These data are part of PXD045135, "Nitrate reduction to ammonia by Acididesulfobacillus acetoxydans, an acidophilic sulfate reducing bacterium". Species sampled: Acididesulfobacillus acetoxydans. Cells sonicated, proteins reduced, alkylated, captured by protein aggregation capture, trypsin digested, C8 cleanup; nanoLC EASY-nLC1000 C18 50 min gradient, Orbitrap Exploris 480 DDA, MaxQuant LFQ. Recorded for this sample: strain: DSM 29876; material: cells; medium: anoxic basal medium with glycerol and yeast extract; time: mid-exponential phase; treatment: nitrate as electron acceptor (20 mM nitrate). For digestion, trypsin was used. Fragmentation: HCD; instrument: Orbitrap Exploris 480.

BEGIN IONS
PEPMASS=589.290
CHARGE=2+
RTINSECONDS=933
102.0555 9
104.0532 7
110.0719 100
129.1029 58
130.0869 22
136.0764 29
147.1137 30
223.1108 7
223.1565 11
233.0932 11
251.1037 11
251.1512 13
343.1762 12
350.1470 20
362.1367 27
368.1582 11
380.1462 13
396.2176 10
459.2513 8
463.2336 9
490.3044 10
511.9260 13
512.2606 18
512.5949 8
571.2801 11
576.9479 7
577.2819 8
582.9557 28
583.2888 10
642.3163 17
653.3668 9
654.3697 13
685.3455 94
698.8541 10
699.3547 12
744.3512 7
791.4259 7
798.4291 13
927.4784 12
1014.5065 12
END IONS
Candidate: YSEIPEHFR
Estimated confidence: very strong
Runners-up: none
PTMs: none | Calculated mass: 1176.5564 Da | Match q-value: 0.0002 | From protein: Glycogen synthase (glgA, A0A8S0X0U8) | Position in protein: 44-52 | Species: Acididesulfobacillus acetoxydans | Precursor neutral mass: 1176.565 Da | Order not fixed by the main ion series: P5-E6, H7-R9
Peak assignments: H immonium = 110.0719 | y5 = 685.3455 | Y immonium = 136.0764 | b3-18 = 362.1367 | y6 = 798.4291 | b3 = 380.1462 | y7 = 927.4784 | y5^2 = 343.1762 | y8 = 1014.5065 | b2-18 = 233.0932 | b2 = 251.1037 | E immonium = 102.0555 | y3 = 459.2513 | a2 = 223.1108